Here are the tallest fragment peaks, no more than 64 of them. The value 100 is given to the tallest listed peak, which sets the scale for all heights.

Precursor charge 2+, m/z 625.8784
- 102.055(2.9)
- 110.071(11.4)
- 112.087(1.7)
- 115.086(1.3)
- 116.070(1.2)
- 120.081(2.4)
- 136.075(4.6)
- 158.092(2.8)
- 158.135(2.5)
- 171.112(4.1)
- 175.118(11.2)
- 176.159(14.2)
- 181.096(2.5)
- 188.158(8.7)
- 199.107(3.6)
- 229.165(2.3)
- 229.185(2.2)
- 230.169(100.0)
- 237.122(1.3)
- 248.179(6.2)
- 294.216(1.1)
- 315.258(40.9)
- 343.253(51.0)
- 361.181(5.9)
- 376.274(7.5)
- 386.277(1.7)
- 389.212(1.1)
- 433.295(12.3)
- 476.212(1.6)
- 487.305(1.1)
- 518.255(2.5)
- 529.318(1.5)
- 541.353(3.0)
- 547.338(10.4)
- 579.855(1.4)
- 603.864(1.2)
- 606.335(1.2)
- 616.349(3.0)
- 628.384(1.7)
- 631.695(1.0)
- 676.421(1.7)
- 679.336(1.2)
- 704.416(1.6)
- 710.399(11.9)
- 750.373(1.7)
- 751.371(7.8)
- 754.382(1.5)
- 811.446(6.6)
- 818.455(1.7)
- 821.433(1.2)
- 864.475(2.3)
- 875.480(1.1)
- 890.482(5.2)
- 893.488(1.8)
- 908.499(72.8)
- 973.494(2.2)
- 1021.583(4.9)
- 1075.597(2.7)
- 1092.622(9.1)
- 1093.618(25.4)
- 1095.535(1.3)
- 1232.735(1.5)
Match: [TMT6plex]-LPTYNGK[TMT6plex] (confidence 99%)
Modified residues: a TMT 6/10/11-plex tag on the N-terminus and a TMT 6/10/11-plex tag on K7 | Formula: C52[13C]8H97N11[15N]2O15 | Mass error: -1.1 ppm | Bond coverage: 6 of 6 | Measured neutral mass: 1249.742 Da | Residues the ladder does not order: none
Peaks accounted for:
- 102.055(2.9) = ?
- 110.071(11.4) = ?
- 112.087(1.7) = ?
- 115.086(1.3) = ?
- 116.070(1.2) = ?
- 120.081(2.4) = ?
- 136.075(4.6) = immonium Y
- 158.092(2.8) = ?
- 158.135(2.5) = ?
- 171.112(4.1) = internal PT-CO
- 175.118(11.2) = ?
- 176.159(14.2) = ?
- 181.096(2.5) = internal PT-H2O
- 188.158(8.7) = ?
- 199.107(3.6) = internal PT
- 229.165(2.3) = ?
- 229.185(2.2) = ?
- 230.169(100.0) = cleaved tag
- 237.122(1.3) = ?
- 248.179(6.2) = ?
- 294.216(1.1) = ?
- 315.258(40.9) = a1
- 343.253(51.0) = b1
- 361.181(5.9) = ?
- 376.274(7.5) = y1
- 386.277(1.7) = ?
- 389.212(1.1) = ?
- 433.295(12.3) = y2
- 476.212(1.6) = internal PTYN
- 487.305(1.1) = ?
- 518.255(2.5) = ?
- 529.318(1.5) = ?
- 541.353(3.0) = b3
- 547.338(10.4) = y3
- 579.855(1.4) = ?
- 603.864(1.2) = ?
- 606.335(1.2) = ?
- 616.349(3.0) = ?
- 628.384(1.7) = ?
- 631.695(1.0) = ?
- 676.421(1.7) = a4
- 679.336(1.2) = ?
- 704.416(1.6) = b4
- 710.399(11.9) = y4
- 750.373(1.7) = ?
- 751.371(7.8) = ?
- 754.382(1.5) = ?
- 811.446(6.6) = y5
- 818.455(1.7) = b5
- 821.433(1.2) = ?
- 864.475(2.3) = ?
- 875.480(1.1) = b6
- 890.482(5.2) = y6-H2O
- 893.488(1.8) = ?
- 908.499(72.8) = y6
- 973.494(2.2) = ?
- 1021.583(4.9) = ?
- 1075.597(2.7) = ?
- 1092.622(9.1) = ?
- 1093.618(25.4) = ?
- 1095.535(1.3) = ?
- 1232.735(1.5) = ?

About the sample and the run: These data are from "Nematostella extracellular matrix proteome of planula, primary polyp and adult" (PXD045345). Sample: Nematostella vectensis. Mesoglea decellularized with N-lauryl-sarcosinate and water washes; proteins solubilized in 1 M DTT at 90 °C, TCA precipitated, SP3 trypsin digestion, TMT10plex labelling pooled as TMT9plex, offline high pH RP fractionation, LC-MS/MS on Q Exactive. The sample: material: decellularized mesoglea (extracellular matrix). The digesting enzyme was trypsin. The instrument was Q Exactive.